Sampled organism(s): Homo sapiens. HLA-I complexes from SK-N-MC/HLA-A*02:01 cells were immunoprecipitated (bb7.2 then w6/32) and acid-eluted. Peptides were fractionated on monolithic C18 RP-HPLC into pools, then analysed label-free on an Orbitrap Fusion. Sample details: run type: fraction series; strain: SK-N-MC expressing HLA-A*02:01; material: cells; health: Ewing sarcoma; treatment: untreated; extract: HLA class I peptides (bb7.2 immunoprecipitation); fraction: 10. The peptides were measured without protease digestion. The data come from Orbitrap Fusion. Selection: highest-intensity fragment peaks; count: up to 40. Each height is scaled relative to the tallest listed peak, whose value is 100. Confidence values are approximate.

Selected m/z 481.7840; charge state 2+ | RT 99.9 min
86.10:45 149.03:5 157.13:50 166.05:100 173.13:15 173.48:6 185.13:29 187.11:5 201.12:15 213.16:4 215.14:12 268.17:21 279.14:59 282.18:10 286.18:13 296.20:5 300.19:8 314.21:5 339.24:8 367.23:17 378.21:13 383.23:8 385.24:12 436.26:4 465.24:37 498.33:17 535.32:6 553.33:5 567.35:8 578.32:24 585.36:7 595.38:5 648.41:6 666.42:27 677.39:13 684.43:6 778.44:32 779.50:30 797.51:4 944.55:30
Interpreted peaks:
m/z 86.10: imm(L/I)
m/z 157.13: a2
m/z 166.05: y1
m/z 173.13: internal-TV-CO
m/z 185.13: b2
m/z 187.11: internal-SV
m/z 201.12: internal-TV
m/z 213.16: internal-VL
m/z 215.14: y2-CH4SO
m/z 268.17: b3-H2O
m/z 279.14: y2
m/z 282.18: internal-VLS-H2O
m/z 286.18: b3
m/z 300.19: internal-VLS
m/z 314.21: y3-CH4SO
m/z 367.23: b4-H2O
m/z 378.21: y3
m/z 385.24: b4
m/z 465.24: y4
m/z 498.33: b5
m/z 567.35: b6-H2O
m/z 578.32: y5
m/z 585.36: b6
m/z 666.42: b7-H2O
m/z 677.39: y6
m/z 684.43: b7
m/z 778.44: y7
m/z 779.50: b8-H2O
m/z 797.51: b8
Peptide: ALTVLSVLM(ox) - 0.99
Modified residues: oxidation on M9 | Calculated mass: 961.5518 Da | Precursor error: +1.7 ppm | Intensity explained: 88% | Bonds covered: 7 of 8 | Protein match: GDNF family receptor alpha-2 (GFRA2, O00451) | Position in protein: 451-459 | Measured neutral mass: 961.553 Da